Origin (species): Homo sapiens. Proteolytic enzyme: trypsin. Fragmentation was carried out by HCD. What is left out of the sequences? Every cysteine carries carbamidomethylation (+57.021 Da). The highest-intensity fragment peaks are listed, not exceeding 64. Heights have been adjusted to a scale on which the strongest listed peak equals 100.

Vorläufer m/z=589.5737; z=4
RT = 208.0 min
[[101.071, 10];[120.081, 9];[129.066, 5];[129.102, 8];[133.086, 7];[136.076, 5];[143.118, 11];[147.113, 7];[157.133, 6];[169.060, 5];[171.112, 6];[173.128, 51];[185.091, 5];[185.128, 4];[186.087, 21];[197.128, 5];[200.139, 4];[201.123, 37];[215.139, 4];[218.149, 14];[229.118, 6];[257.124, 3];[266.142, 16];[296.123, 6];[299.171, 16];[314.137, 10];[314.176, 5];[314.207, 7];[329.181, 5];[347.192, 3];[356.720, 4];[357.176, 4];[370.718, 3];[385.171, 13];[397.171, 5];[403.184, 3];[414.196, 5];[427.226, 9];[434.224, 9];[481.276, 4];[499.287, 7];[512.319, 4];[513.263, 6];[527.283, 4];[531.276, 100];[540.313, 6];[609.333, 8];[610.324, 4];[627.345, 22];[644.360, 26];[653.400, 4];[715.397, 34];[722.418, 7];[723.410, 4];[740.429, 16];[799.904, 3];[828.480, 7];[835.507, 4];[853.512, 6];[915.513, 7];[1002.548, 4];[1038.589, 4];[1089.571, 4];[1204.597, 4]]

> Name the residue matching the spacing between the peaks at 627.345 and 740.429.
The residue mass of leucine or isoleucine (L/I) is 113.084, which matches the gap of 113.084.

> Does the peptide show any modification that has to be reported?
The answer is no.

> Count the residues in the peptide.
A total of 23 residues.

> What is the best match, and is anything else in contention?
TVLGQQILGQLDSSSLALPSEAK (prob. 0.99)

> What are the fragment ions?
imm. Q = 101.07 | y1-H2O = 129.10 | int(LG-CO) = 143.12 | y1 = 147.11 | int(LA-CO) = 157.13 | int(LG) = 171.11 | a2 = 173.13 | int(PS) = 185.09 | int(LA) = 185.13 | int(GQ) = 186.09 | y2-H2O = 200.14 | b2 = 201.12 | y2 = 218.15 | int(LD) = 229.12 | int(QQ) = 257.12 | y5^2 = 266.14 | int(LGQ) = 299.17 | b3 = 314.21 | y3-H2O = 329.18 | y3 = 347.19 | int(QLD) = 357.18 | int(PSEA) = 385.17 | int(LDSS) = 403.18 | int(GQLD) = 414.20 | int(LGQQ) = 427.23 | y4 = 434.22 | b5-H2O = 481.28 | b5 = 499.29 | y5-H2O = 513.26 | y5 = 531.28 | b6-H2O = 609.33 | b6-NH3 = 610.32 | b6 = 627.35 | y6 = 644.36 | y7 = 715.40 | b7-H2O = 722.42 | b7 = 740.43 | y8 = 828.48 | b8-H2O = 835.51 | b8 = 853.51 | y9 = 915.51 | y10 = 1002.55 | b10 = 1038.59 | y11 = 1089.57 | y12 = 1204.60

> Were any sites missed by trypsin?
No missed cleavages.

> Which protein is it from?
Plakophilin-2 (PKP2, Q99959), residues 15 to 37.

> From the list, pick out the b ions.
b2, b3, b5, b6, b7, b8 and b10.